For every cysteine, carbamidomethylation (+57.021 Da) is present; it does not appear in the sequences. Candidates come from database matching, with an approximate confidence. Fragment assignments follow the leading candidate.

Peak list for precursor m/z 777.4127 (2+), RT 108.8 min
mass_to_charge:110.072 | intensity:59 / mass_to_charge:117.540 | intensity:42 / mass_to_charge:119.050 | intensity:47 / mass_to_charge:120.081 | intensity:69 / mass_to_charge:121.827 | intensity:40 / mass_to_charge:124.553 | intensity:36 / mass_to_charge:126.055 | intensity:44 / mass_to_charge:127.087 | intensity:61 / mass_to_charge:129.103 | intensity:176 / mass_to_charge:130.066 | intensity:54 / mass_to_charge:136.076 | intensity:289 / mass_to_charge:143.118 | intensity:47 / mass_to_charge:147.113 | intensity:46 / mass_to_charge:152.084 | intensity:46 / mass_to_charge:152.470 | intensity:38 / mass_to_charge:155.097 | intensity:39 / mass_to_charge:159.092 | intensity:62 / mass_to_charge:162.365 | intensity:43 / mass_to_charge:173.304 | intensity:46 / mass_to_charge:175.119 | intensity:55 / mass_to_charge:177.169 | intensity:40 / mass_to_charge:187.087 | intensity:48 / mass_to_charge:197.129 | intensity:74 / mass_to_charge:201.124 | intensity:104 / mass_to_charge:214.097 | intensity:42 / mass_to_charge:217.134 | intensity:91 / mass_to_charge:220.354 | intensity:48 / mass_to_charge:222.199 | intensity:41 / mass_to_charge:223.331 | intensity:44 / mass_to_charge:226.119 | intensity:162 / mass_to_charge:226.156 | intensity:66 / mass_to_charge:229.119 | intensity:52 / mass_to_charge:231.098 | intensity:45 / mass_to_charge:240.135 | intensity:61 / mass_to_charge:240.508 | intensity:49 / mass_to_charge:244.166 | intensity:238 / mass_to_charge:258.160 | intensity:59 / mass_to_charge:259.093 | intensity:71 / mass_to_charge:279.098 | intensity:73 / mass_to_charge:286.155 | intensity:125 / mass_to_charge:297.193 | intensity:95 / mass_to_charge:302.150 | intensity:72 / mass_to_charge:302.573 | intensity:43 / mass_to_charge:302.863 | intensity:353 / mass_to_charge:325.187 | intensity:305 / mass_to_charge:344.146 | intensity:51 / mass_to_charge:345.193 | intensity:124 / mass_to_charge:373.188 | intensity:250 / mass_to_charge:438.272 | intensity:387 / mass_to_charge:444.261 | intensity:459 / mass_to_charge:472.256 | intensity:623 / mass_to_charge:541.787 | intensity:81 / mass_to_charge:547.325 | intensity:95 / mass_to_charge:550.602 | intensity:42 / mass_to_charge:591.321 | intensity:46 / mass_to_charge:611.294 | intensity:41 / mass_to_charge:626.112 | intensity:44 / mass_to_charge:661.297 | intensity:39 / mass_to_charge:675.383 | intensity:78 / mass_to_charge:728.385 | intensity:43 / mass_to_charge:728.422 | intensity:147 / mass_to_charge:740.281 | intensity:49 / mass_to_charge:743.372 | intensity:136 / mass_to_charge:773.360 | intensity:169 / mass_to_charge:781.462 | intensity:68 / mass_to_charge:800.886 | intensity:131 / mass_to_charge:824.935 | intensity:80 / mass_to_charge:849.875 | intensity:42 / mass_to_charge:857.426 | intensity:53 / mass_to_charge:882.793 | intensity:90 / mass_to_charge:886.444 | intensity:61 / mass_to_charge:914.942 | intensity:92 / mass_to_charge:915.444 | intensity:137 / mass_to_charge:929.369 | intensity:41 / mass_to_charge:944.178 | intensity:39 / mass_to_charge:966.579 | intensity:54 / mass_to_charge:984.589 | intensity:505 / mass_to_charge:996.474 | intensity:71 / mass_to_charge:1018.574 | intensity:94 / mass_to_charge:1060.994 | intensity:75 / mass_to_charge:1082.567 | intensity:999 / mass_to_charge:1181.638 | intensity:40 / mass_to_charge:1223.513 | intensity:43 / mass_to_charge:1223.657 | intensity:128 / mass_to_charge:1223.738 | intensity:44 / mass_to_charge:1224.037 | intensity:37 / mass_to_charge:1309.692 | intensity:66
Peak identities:
147.113 y1 +K
244.166 y2 +P
438.272 y4 +PP
773.360 y7 +PAS[Phospho]
886.444 y8 +L
1082.567 y10 +PV
541.787 y10++
1181.638 y11 +V
591.321 y11++
1309.692 y13 +GA
302.150 b3 +FPG
373.188 b4 +A
472.256 b5 +V
781.462 b8 +PVL
129.103 y1-H2O
226.156 y2-H2O
675.383 y7-H3PO4
984.589 y10-H3PO4
1018.574 b11-H3PO4
217.134 a2
345.193 a4
444.261 a5
728.422 prec-H3PO4++
197.129 internal VP
226.119 internal PGA
325.187 internal PGAV
120.081 imm. F
Shortlist:
1. FPGAVPVLPAS[Phospho]PPPK (firm, 99%)
Modifications: phosphorylation on S11
Molecular formula: C72H113N16O20P
Calculated monoisotopic mass: 1552.8055 Da
Explained intensity: 57%
Source protein: Epidermal growth factor receptor substrate 15-like 1 (EPS15L1, Q9UBC2)

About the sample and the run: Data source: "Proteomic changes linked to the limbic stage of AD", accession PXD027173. Organism(s): Homo sapiens. The peptides result from digestion with trypsin. Which instrument and fragmentation? Q Exactive HF and HCD.